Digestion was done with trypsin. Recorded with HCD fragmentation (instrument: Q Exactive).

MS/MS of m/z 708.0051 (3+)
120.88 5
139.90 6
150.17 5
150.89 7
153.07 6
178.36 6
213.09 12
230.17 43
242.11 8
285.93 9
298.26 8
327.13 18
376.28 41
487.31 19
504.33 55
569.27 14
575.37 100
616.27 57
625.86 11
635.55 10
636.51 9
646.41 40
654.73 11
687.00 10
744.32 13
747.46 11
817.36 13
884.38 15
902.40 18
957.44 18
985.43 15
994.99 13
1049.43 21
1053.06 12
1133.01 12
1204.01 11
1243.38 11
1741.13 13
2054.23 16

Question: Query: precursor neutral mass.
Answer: In daltons, 2120.993, from (m/z − 1.00728) × 3.

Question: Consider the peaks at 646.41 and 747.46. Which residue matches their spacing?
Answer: The step is 101.05; threonine (T) has residue mass 101.05 and matches it.

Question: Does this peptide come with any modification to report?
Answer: Yes; oxidation on M9 and a TMT 6/10/11-plex tag on K17.

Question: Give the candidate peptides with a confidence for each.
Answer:
- ERNTDQASM[Oxidation]PDNTAAQK[TMT6plex] [very high, 98%]

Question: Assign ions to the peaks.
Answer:
- 575.37: y3
- 616.27: b5
- 504.33: y2
- 230.17: intact tag
- 376.28: y1
- 646.41: y4
- 1049.43: b9
- 487.31: y2-NH3
- 902.40: b8
- 327.13: internal-PDN
- 884.38: b8-H2O
- 985.43: b9-CH4SO
- 744.32: b6
- 213.09: internal-PD
- 747.46: y5

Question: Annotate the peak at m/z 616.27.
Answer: The signal at m/z 616.27 corresponds to b5, namely the first 5 residues (ERNTD), charge 1+.

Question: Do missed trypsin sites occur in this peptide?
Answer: missed=1; after R2.